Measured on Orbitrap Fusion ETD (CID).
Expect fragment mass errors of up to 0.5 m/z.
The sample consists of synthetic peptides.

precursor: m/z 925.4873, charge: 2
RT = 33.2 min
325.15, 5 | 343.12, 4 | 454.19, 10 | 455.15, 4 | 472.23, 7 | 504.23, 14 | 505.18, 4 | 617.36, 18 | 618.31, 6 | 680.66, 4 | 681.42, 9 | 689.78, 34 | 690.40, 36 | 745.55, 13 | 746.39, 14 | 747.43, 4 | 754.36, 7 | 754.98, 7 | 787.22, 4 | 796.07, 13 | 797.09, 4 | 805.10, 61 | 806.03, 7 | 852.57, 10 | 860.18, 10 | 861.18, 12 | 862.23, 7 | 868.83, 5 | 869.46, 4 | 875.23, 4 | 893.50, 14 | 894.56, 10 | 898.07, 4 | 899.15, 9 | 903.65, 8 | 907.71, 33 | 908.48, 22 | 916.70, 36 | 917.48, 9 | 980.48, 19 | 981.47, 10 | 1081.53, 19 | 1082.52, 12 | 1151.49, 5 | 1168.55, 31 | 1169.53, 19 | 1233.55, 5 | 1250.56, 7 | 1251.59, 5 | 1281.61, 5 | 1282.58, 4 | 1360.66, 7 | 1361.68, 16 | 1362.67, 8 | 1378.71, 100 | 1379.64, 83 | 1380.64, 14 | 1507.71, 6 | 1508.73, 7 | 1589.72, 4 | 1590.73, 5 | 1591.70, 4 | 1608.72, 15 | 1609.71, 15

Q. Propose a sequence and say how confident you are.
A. LQTEPLSTSFEISRNK
Chance of being right: 0.99

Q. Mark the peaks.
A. 1378.71 y12 | 1379.64 y12 13C | 805.10 y14^2 | 916.70 precursor-H2O^2 | 689.78 y12^2 | 1168.55 y10 | 1169.53 y10 13C | 1081.53 y9 | 980.48 y8 | 617.36 y5 | 1361.68 y12-NH3 | 1608.72 y14 | 1609.71 y14 13C | 893.50 y7 | 746.39 y6 | 504.23 y4 | 745.55 y13-H2O^2 | 1082.52 y9 13C | 981.47 y8 13C | 852.57 b15^2 or b8-H2O | 894.56 y7 13C | 454.19 b4-H2O | 1362.67 y12-NH3 13C | 754.36 y13^2 | 1508.73 y13 13C | 1360.66 y12-H2O | 472.23 b4 | 1507.71 y13 | 618.31 y5 13C | 1233.55 b11 | 325.15 b3-H2O | 1151.49 y10-NH3 | 1281.61 y11 | 868.83 y15^2 | 1590.73 y14-H2O | 747.43 y6 13C | 1282.58 y11 13C | 343.12 b3 | 505.18 y4 13C | 1589.72 b14

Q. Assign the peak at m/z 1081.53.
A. The ion y9 gives the peak at m/z 1081.53; it corresponds to the last 9 residues (TSFEISRNK), charge 1+.

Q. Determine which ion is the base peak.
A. The signal at m/z 1378.71 corresponds to y12, namely the last 12 residues (PLSTSFEISRNK), charge 1+.

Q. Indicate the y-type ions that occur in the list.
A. y4, y5, y6, y7, y8, y9, y10, y11, y12, y13, y14 and y15.